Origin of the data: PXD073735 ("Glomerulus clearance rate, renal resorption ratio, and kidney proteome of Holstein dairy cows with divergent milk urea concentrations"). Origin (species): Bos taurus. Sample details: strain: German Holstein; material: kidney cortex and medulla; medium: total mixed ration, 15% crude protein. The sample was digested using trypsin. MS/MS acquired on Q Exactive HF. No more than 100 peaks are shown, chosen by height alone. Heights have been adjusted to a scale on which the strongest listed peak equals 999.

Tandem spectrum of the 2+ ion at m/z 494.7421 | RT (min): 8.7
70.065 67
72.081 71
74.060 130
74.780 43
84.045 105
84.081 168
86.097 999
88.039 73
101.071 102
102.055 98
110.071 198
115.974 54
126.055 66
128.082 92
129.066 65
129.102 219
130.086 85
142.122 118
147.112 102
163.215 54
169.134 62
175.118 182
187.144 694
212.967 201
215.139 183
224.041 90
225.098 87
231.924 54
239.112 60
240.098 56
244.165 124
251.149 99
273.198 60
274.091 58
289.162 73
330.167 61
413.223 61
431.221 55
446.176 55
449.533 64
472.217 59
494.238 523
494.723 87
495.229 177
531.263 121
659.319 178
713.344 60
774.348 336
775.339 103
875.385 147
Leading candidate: LTDQNQNR
Assignment confidence: 0.99
Theoretical neutral mass: 987.4734 Da
Bonds covered: 5 of 7
Source protein: Maltase-glucoamylase (MGAM, A0ABI0NWJ5)
Protein positions: 159-166
Species: Bos taurus
Observed mass: 987.470 Da
Explained peaks: [(175.12, "y1"), (289.16, "y2"), (531.26, "y4"), (659.32, "y5"), (774.35, "y6"), (215.14, "b2"), (330.17, "b3"), (187.14, "a2"), (74.06, "immonium T"), (84.05, "immonium Q-NH3"), (86.10, "immonium L/I"), (88.04, "immonium D"), (101.07, "immonium Q")]